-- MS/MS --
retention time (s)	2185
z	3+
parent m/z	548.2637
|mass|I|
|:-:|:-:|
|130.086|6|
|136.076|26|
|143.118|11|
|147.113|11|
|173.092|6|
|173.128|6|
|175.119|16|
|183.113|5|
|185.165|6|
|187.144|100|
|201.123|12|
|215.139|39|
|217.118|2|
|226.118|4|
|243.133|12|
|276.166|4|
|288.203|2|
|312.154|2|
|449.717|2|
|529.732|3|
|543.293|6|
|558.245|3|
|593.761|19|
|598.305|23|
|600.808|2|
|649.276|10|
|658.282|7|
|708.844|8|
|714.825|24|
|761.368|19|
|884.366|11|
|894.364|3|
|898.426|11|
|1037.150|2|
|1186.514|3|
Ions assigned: [(175.119, "y_1"), (276.166, "y_2"), (598.305, "y_5"), (761.368, "y_6"), (898.426, "y_7"), (449.717, "y_7(2+)"), (529.732, "y_8(2+)"), (558.245, "y_9(2+)"), (1186.514, "y_10"), (593.761, "y_10(2+)"), (658.282, "y_11(2+)"), (714.825, "y_12(2+)"), (215.139, "b_2"), (649.276, "y_11-18(2+)"), (187.144, "a_2"), (243.133, "int. LE"), (136.076, "immonium Y")]
Suggested sequence: TLLEAGC[Carbamidomethyl]HYGHQTR [0.99]
Elemental formula: C69H107N23O22S
Theoretical neutral mass: 1641.7682 Da
Error: +0.7 ppm
Explained intensity: 76%
Backbone bonds with an ion: 10 of 13
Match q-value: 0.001
Measured neutral mass: 1641.769 Da

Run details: Proteolysis was carried out with trypsin. Acquired on Q Exactive.